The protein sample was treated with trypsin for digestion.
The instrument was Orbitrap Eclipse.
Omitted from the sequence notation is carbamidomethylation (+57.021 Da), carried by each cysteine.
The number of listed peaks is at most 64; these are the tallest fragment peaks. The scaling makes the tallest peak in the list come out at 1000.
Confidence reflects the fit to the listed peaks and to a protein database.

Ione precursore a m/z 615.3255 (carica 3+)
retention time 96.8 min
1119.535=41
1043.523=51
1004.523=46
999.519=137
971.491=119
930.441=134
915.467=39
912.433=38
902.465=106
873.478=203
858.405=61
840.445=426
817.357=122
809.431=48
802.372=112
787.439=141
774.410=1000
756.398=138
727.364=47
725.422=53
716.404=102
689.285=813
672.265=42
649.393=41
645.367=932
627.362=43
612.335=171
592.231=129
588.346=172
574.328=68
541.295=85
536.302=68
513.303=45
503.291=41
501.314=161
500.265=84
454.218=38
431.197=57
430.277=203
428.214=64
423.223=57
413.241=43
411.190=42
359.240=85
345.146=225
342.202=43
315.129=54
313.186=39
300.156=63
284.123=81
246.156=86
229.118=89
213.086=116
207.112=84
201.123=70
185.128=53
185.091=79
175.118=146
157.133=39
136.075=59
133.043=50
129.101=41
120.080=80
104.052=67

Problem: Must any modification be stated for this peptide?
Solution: No, none.

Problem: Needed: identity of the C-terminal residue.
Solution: R = arginine.

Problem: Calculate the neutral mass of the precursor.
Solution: Using (m/z − 1.00728) × 3, the mass is 1842.955 Da.

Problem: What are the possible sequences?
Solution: LAQDLALDMVEGSAALAR
How sure: 99%

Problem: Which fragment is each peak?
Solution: y8 774.41, y7 645.37, b8 840.45, y9 873.48, y4 430.28, y6 588.35, b6 612.34, y5 501.31, y1 175.12, y8-H2O 756.40, b9 971.49, DL internal 229.12, y2 246.16, b5 541.30, y3 359.24, DL-CO internal 201.12, immonium M 104.05, b4 428.21, DLA internal 300.16, ALDM internal 431.20, AQD internal 315.13, b7 725.42, b2 185.13, y10 1004.52, a5 513.30, y7-H2O 627.36, DLAL internal 413.24, b4-NH3 411.19, y11 1119.54, a2 157.13, b3 313.19
Further peaks fit a co-eluting peptide: SFCPPVELLIPPCCR (3+, m/z 615.63): y4 592.23, y5 689.29, y6 802.37, b7 817.36, b8 930.44, b9 1043.52